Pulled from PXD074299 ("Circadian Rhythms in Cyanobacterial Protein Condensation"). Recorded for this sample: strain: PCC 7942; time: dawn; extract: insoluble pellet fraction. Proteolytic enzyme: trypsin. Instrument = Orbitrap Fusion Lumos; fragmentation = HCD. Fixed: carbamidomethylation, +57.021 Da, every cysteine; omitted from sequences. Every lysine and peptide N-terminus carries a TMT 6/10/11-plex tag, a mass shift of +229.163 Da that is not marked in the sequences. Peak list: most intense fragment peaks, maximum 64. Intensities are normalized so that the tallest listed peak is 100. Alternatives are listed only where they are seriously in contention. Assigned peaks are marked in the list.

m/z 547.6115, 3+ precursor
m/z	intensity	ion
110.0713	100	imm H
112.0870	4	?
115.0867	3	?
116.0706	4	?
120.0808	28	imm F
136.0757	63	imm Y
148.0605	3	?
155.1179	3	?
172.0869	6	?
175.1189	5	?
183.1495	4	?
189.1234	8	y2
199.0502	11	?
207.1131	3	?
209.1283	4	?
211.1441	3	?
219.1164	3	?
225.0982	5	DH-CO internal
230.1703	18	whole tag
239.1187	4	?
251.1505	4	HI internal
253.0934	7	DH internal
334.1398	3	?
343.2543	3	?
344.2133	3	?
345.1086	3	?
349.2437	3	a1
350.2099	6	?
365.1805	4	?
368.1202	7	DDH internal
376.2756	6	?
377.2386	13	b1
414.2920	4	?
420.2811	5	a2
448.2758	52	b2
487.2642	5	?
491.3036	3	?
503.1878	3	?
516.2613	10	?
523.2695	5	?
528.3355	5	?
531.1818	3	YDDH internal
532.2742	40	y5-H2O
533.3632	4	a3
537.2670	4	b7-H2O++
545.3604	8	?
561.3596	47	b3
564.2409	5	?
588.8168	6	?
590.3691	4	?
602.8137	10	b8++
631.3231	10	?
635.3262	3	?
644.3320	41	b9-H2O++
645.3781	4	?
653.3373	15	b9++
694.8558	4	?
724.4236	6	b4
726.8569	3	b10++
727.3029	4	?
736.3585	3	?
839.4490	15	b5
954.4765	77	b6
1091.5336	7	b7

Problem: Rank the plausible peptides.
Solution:
1. FALYDDHITM[+15.9949]VA: 0.99

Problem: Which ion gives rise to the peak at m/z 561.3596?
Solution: At m/z 561.3596 the ion is b3, which denotes the first 3 residues (FAL), charge 1+.

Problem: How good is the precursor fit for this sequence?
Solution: From the calculated m/z, 547.6112, an error of +0.5 ppm follows.